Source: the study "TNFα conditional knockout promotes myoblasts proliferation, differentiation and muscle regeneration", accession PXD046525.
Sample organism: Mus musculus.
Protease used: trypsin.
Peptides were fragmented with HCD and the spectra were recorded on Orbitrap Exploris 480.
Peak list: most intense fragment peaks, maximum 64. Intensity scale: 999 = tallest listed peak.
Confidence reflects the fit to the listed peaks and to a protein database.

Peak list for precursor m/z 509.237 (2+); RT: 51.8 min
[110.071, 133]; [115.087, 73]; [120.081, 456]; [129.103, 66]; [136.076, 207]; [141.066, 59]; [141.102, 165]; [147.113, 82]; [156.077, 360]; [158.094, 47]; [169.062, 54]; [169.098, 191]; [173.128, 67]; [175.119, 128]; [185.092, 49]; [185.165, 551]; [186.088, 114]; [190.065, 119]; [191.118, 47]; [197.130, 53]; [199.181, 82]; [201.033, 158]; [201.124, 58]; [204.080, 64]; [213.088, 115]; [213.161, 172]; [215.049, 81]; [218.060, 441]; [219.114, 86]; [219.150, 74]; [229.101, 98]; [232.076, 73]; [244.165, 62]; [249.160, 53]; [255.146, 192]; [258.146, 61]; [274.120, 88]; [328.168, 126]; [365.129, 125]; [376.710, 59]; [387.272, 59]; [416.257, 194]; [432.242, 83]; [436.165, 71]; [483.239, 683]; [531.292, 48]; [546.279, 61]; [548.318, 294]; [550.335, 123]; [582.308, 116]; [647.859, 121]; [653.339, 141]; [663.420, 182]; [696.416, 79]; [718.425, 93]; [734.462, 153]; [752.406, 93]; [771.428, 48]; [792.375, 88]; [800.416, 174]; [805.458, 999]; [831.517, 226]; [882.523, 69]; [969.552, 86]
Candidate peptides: {"GC[Carbamidomethyl]FAVPMVH": 0.99}
Calculated monoisotopic mass: 1016.4572 Da
Explained intensity: 33%
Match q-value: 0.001
Specificity: one end was not made by the enzyme
Stretches of unproven order: G1-C2, P6-M7
Assignments:
110.07 Imm-H
120.08 Imm-F
156.08 y1+
190.07 a2+
218.06 b2+
255.15 y2+
328.17 VPM internal
365.13 b3+
436.17 b4+
483.24 y4+
582.31 y5+
653.34 y6+
800.42 y7+